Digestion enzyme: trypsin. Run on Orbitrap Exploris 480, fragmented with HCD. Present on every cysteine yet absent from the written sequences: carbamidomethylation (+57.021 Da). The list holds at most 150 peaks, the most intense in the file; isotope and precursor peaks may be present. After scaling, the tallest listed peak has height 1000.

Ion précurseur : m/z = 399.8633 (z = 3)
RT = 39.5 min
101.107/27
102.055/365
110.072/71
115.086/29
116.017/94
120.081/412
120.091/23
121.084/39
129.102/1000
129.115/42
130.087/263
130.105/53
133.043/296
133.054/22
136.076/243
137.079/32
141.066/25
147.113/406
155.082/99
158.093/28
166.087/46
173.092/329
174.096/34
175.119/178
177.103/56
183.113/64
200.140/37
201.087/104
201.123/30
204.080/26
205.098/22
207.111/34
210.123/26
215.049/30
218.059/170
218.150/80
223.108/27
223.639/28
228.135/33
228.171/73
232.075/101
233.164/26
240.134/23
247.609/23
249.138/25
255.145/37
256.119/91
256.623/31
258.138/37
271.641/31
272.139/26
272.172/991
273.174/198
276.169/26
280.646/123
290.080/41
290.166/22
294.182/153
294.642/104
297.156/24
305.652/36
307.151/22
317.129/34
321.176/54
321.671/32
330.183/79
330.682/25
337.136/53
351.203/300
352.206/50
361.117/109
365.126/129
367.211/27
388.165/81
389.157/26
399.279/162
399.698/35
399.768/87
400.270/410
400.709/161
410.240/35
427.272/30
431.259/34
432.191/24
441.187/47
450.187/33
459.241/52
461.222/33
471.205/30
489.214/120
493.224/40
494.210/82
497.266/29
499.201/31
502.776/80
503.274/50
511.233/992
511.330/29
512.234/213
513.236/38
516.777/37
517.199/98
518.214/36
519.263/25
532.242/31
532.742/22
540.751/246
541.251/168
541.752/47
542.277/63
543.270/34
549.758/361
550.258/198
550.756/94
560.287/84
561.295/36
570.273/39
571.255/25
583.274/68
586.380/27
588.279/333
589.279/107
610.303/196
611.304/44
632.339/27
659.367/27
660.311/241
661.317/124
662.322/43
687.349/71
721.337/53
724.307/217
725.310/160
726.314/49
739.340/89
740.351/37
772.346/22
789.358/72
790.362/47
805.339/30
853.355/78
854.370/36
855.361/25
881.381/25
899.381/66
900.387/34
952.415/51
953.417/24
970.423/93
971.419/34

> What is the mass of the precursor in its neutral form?
M = (m/z − 1.00728) × 3 = 1196.568 Da.

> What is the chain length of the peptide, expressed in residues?
10 amino acid residues.

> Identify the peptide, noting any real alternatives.
1. VKACEVCGFK [99%]

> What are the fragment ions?
101.107 is imm. K, 102.055 is imm. E, 120.081 is imm. F, 121.084 is imm. F M+1, 129.102 is y1-H2O+, 130.087 is y1-NH3+, 130.105 is y1-H2O+ M+1, 133.043 is imm. C(cam), 147.113 is y1+, 228.171 is b2+, 247.609 is y4-NH3++, 256.119 is y4++, 256.623 is y4++ M+1, 276.169 is y2-H2O+, 294.182 is y2+, 294.642 is b5++, 305.652 is y5++, 317.129 is internal-VCG, 351.203 is y3+, 352.206 is y3+ M+1, 361.117 is internal-ACE, 365.126 is internal-CGF, 441.187 is y7-H2O++, 450.187 is y7++, 459.241 is b4+, 489.214 is internal-KACE, 493.224 is y4-H2O+, 494.210 is y4-NH3+, 511.233 is y4+, 512.234 is y4+ M+1, 513.236 is y4+ M+2, 540.751 is y9-H2O++, 541.251 is y9-H2O++ M+1, 541.752 is y9-H2O++ M+2, 549.758 is y9++, 550.258 is y9++ M+1, 550.756 is y9++ M+2, 560.287 is a5+, 561.295 is a5+ M+1, 570.273 is b5-H2O+, 571.255 is b5-NH3+, 588.279 is b5+, 589.279 is b5+ M+1, 610.303 is y5+, 611.304 is y5+ M+1, 687.349 is b6+, 721.337 is y6-H2O+, 739.340 is y6+, 881.381 is y7-H2O+, 899.381 is y7+, 900.387 is y7+ M+1, 952.415 is y8-H2O+, 953.417 is y8-H2O+ M+1, 970.423 is y8+, 971.419 is y8+ M+1

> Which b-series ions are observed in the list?
b2, b4, b5 and b6.

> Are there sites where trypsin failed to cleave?
After K2; 1 in total.